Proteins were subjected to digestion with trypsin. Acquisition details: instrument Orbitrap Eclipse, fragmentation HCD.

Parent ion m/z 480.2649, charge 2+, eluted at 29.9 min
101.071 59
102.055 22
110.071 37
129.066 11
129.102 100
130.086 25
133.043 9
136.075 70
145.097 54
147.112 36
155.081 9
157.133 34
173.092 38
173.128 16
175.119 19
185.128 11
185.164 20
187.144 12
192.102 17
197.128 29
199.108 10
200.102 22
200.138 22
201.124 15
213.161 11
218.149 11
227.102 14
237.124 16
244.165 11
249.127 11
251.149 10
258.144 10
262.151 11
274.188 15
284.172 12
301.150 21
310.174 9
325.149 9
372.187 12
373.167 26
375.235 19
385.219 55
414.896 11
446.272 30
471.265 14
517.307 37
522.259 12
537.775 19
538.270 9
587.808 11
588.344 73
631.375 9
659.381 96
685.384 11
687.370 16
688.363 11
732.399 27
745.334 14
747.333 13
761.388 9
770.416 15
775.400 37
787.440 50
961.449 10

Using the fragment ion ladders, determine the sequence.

With m/z 480.2649 and charge 2+, the precursor has a neutral mass of 958.515 Da.

From the C-terminus, the y series, with water plus one proton (19.018) as its origin:
y1 175.119: +156.101 = R
y2 262.151: +87.032 = S
y3 375.235: +113.084 = L/I
y4 446.272: +71.037 = A
y5 517.307: +71.035 = A
y6 588.344: +71.037 = A
y7 659.381: +71.037 = A
y8 787.440: +128.059 = Q
Gap from the last y ion to MH+: 172.08 = a gap that may be A + T (this step gives no order)

In the b series, reading runs from the N-terminus and begins at a proton (1.007):
b2 173.092: +172.085 = a gap that may be A + T (this step gives no order)
b3 301.150: +128.058 = Q
b4 372.187: +71.037 = A

Combined: [172.085 Da]QAAAALSR. These steps give only the mass of each gap. L is written for L/I.

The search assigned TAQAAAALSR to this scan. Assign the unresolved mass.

172.085: TA, 172.085 by calculation
Whole peptide: calculated 958.520 Da, measured 958.515.

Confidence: confident, 99%
Assignments:
659.381,y7
588.344,y6
101.071,imm Q
385.219,y8-H2O 2+
145.097,a2
787.440,y8
173.092,b2
517.307,y5
446.272,y4
301.150,b3
375.235,y3
175.119,y1
770.416,y8-NH3
471.265,parent-H2O 2+
372.187,b4
262.151,y2
155.081,b2-H2O